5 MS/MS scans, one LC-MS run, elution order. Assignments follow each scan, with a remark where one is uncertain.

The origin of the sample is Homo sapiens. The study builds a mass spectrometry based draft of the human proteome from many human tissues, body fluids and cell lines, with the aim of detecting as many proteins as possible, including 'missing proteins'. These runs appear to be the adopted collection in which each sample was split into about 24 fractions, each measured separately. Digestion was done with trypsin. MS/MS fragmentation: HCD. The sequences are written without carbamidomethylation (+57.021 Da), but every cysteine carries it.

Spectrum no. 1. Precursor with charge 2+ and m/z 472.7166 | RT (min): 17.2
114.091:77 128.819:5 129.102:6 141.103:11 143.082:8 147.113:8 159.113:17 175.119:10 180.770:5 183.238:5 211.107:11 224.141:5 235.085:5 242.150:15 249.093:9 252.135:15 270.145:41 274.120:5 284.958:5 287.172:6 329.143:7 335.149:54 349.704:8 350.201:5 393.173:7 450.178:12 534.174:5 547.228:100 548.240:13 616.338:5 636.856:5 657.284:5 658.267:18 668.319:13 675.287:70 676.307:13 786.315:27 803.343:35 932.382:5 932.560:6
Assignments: a1 (114.09), y1 (175.12), a2 (242.15), b2-18 (252.14), b2 (270.15), y4^2 (274.12), y5-18^2 (329.14), y2 (335.15), y6-18^2 (393.17), y3 (450.18), y4 (547.23), y5-17 (658.27), y5 (675.29), y6-17 (786.32), y6 (803.34)
Best candidate: (ac)-VQQPDCR
Assignment confidence: 99%

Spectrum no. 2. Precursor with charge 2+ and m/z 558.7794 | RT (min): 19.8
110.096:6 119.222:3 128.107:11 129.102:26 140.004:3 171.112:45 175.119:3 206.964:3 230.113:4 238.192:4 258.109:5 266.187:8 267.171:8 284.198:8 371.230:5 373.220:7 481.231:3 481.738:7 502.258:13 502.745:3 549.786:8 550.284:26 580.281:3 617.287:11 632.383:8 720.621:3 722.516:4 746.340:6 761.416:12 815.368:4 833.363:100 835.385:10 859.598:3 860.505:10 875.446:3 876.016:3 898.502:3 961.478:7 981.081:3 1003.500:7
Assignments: a1 (128.11), y1 (175.12), b2-18 (266.19), b2-17 (267.17), b2 (284.20), b3 (371.23), y3 (373.22), y8^2 (481.23), y4 (502.26), y5 (617.29), y6 (746.34), y7-18 (815.37), y7 (833.36)
Best candidate: (ac)-LKSEDEPTR
Assignment confidence: 99%

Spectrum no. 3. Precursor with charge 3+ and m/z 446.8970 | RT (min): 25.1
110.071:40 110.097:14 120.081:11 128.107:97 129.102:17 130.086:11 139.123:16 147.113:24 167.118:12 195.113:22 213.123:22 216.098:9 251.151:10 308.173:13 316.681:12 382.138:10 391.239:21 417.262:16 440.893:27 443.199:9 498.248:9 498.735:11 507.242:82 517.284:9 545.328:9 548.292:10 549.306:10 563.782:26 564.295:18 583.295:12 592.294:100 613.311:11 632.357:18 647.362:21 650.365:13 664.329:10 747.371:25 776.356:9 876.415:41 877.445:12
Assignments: immonium H (110.07), a1 (128.11), y1-18 (129.10), y1-17 (130.09), y1 (147.11), b2-18 (195.11), b2 (213.12), internal-SQ (216.10), internal-IH (251.15), internal-GIH (308.17), y5^2 (316.68), internal-HED (382.14), y3 (417.26), prec-18^3 (440.89), y8-17^2 (498.74), y8^2 (507.24), y9^2 (563.78), y10-18^2 (583.30), y10^2 (592.29), y6 (747.37), b7-18 (776.36), y7 (876.42)
Best candidate: (ac)-LGIHEDSQNRK
Assignment confidence: 99%

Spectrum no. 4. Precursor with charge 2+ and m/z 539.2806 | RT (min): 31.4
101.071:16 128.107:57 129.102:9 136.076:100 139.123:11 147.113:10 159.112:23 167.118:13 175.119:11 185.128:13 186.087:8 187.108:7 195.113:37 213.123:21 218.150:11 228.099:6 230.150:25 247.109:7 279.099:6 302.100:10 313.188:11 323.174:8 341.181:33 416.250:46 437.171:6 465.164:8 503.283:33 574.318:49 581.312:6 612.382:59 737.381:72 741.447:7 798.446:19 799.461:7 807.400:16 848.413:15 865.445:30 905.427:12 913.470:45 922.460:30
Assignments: immonium Q (101.07), a1 (128.11), y1-18 (129.10), immonium Y (136.08), y1 (147.11), a2 (185.13), internal-GQ (186.09), b2-18 (195.11), b2 (213.12), y2 (218.15), a3 (313.19), b3-18 (323.17), b3 (341.18), y4 (416.25), y5 (503.28), y6 (574.32), y7 (737.38), y8-17 (848.41), y8 (865.45), y9-17 (905.43), y9 (922.46)
Best candidate: (ac)-LGQYASPTAK
Assignment confidence: 99%

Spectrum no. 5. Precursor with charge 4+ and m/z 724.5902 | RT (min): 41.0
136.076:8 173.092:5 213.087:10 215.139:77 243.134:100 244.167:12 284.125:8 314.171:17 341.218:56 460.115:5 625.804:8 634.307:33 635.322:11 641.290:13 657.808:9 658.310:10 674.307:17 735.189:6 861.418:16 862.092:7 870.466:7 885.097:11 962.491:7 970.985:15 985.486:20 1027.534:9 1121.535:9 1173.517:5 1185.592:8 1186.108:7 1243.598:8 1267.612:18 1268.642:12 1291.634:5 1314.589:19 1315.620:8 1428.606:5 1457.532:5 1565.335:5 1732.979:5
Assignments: immonium Y (136.08), internal-PD (213.09), a2 (215.14), b2 (243.13), y2 (244.17), internal-APD (284.13), b3 (314.17), y3 (341.22), y11^2 (634.31), y8 (985.49), y11 (1267.61)
Best candidate: LEAPDADELPKGEFDPGQDTYQHPPK at M+1
Assignment confidence: 60%